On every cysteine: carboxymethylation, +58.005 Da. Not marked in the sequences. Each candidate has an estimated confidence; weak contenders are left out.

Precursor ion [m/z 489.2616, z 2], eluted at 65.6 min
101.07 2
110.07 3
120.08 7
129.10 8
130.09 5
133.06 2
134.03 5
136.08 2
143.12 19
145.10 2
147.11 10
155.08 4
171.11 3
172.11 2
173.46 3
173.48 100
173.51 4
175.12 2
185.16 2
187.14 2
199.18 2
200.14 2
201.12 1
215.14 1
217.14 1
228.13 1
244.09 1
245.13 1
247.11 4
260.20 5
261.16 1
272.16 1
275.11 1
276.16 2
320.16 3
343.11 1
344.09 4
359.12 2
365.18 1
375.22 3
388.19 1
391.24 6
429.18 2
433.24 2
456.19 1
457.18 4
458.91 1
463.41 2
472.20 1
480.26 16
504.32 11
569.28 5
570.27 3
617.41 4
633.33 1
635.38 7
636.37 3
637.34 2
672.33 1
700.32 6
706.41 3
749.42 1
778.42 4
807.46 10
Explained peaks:
147.11,y1
260.20,y2
391.24,y3
504.32,y4
617.41,y5
778.42,y6
129.10,y1-H2O
130.09,y1-NH3
343.11,b3-H2O
344.09,b3-NH3
457.18,b4-NH3
569.28,b5-H2O
700.32,b6-H2O
101.07,a1
172.11,a2
480.26,p-H2O++
388.19,internal CIL
Best match: QACILMIK (0.99)
Theoretical neutral mass: 976.5086 Da | Bonds covered: 6 of 7 | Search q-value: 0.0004 | Order not shown by the fragments: Q1-A2

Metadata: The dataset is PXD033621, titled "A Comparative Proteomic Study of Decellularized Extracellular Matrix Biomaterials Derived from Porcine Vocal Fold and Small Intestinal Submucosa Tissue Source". The sample was taken from Sus scrofa. Experimental condition: material: vocal fold; treatment: native (not decellularized). Protease used: trypsin. Spectra from Orbitrap Fusion.